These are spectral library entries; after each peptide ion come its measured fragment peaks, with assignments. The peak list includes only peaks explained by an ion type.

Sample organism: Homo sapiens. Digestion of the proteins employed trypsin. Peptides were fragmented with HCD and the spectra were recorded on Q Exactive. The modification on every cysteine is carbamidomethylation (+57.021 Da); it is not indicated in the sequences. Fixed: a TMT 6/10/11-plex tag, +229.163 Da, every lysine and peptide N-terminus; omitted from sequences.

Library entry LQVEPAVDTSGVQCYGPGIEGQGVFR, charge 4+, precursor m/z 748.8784
'699.4260','100' [b4]
'230.1708','47' [cleaved tag]
'867.5154','39' [b6]
'471.3140','38' [b2]
'1116.5848','38' [y11]
'663.3586','37' [y6]
'792.3995','36' [y7]
'570.3819','33' [b3]
'120.0812','31' [Imm-F]
'1059.5624','29' [y10]
'136.0760','26' [Imm-Y]
'175.1195','21' [y1]
'383.1932','18' [internal PAVD]
'343.2554','15' [b1]
'966.5879','15' [b7]
'102.0555','14' [Imm-E]
'133.0434','14' [Imm-C(cam)]
'962.5093','13' [y9]
'1279.6467','12' [y12]
'101.0715','11' [Imm-Q]
'905.4871','11' [y8]
'530.2834','10' [y10 2+]
'478.2737','10' [y4]
'671.4305','9' [a4]
'1081.6202','9' [b8]
'322.1874','9' [y2]
'775.3732','8' [y7-NH3]
'839.5225','8' [a6]
'1439.6866','8' [y13]
'268.1654','8' [internal PAV]
'542.3903','7' [a3]
'212.1029','7' [internal GPG]
'315.2588','7' [a1]
'796.4760','5' [b5]
Confidence in the match: 90%

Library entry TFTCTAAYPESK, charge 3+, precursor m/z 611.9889
'689.4053','100' [y4]
'136.0761','89' [Imm-Y]
'463.3091','57' [y2]
'230.1709','52' [cleaved tag]
'911.4531','44' [b6]
'592.3530','42' [y3]
'982.4934','34' [b7]
'376.2774','31' [y1]
'840.4089','27' [b5]
'478.2871','24' [b2]
'579.3353','24' [b3]
'822.4020','19' [b5-H2O]
'227.1031','19' [internal PE]
'199.1082','19' [internal PE-CO]
'345.2066','19' [y4 2+]
'739.3618','14' [b4]
'331.2186','14' [b1]
'120.0808','9' [Imm-F]
'883.4512','5' [a6]
'954.4902','4' [a7]
'711.3691','4' [a4]
'893.4402','4' [b6-H2O]
'574.3392','3' [y3-H2O]
'812.4158','3' [a5]
'133.0433','3' [Imm-C(cam)]
'923.5038','3' [y6]
'561.3250','2' [b3-H2O]
Confidence in the match: 99%

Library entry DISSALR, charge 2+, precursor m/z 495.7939
'175.1193','100' [y1]
'632.3472','60' [b4]
'703.3820','51' [b5]
'646.3882','49' [y6]
'345.1987','36' [b1]
'230.1704','34' [cleaved tag]
'158.0925','22' [y1-NH3]
'685.3716','19' [b5-H2O]
'545.3119','17' [b3]
'271.1767','17' [y2-NH3]
'675.3846','17' [a5]
'614.3345','10' [b4-H2O]
'533.3005','10' [y5]
'458.2819','9' [b2]
'288.2042','9' [y2]
'816.4542','6' [b6]
'112.0876','6' [Imm-R-NH3]
'446.2699','6' [y4]
'527.3030','5' [b3-H2O]
'359.2412','5' [y3]
Confidence in the match: 99%

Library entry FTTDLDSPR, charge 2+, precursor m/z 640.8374
'230.1706','100' [cleaved tag]
'359.2048','49' [y3]
'175.1193','49' [y1]
'922.4741','31' [b6]
'694.3622','30' [b4]
'255.1455','20' [y2-NH3]
'587.3156','16' [y5]
'158.0927','13' [y1-NH3]
'904.4410','10' [y8]
'272.1722','9' [y2]
'377.2390','8' [b1]
'112.0874','8' [Imm-R-NH3]
'120.0814','7' [Imm-F]
'1009.5043','6' [b7]
'807.4415','6' [b5]
'478.2886','6' [b2]
'349.2448','6' [a1]
'342.1774','4' [y3-NH3]
'991.4865','3' [b7-H2O]
'631.8283','2' [parent-H2O 2+]
'579.3324','2' [b3]
Confidence in the match: 99%

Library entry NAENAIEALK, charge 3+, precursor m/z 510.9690
'376.2761','100' [y1]
'658.3363','83' [b4]
'729.3740','81' [b5]
'230.1705','50' [cleaved tag]
'689.4404','44' [y4]
'489.3609','39' [y2]
'544.2927','34' [b3]
'560.3976','32' [y3]
'701.3781','25' [a5]
'415.2506','19' [b2]
'102.0554','15' [Imm-E]
'344.2145','10' [b1]
'842.4598','9' [b6]
'630.3393','8' [a4]
'671.4333','8' [y4-H2O]
'215.1396','4' [internal IE-CO]
'516.3000','4' [a3]
'245.1833','4' [y2 2+]
'387.2584','4' [a2]
'243.1343','3' [internal IE]
'201.0876','3' [internal AE]
'641.3083','3' [b4-NH3]
'173.0919','2' [internal AE-CO]
'814.4599','2' [a6]
'359.2503','2' [y1-NH3]
'1042.5299','2' [b8]
'971.4917','2' [b7]
'711.3604','1' [b5-H2O]
'712.3462','1' [b5-NH3]
Confidence in the match: 99%